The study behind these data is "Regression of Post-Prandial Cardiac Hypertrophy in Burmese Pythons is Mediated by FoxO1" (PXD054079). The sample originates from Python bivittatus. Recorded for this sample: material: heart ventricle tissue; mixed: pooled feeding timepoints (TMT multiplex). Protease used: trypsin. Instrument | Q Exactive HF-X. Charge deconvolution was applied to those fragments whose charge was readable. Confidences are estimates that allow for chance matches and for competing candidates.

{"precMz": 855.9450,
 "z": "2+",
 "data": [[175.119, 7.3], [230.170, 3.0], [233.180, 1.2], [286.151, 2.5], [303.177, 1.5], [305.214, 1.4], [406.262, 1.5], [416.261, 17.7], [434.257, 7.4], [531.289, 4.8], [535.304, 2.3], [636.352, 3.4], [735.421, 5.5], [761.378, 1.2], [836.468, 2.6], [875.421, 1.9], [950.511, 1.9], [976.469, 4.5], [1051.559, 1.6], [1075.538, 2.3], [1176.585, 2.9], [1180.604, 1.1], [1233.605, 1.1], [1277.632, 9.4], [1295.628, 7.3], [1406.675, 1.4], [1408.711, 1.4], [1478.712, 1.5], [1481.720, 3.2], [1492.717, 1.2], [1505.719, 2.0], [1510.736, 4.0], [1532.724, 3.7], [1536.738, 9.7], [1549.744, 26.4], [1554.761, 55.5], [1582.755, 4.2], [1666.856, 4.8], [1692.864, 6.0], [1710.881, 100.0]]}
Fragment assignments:
ion	m/z
y1	175.119
y2	303.177
y3	416.261
y4	531.289
y6	761.378
y7	875.421
y8	976.469
y9	1075.538
y10	1176.585
y11	1277.632
b1	434.257
b2	535.304
b3	636.352
b4	735.421
b5	836.468
b6	950.511
b7	1051.559
b8	1180.604
b9	1295.628
b10	1408.711
y2-NH3	286.151
a1	406.262
parent	1710.881
intact tag	305.214
Interpretation: (tmtpro)-ETTVTNTEDIQR (99%)
Molecular formula: C64[13C]7H120N18[15N]2O28 | Calculated mass: 1709.8756 Da | Error: -0.1 ppm | Explained intensity: 60% | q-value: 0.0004 | Protein: Xin actin-binding repeat-containing protein 2 (XIRP2, A0A9F2R0K0) | Protein positions: 813-824 | Protein's organism: Python bivittatus | Observed mass: 1709.875 Da | Order not fixed by the main ion series: none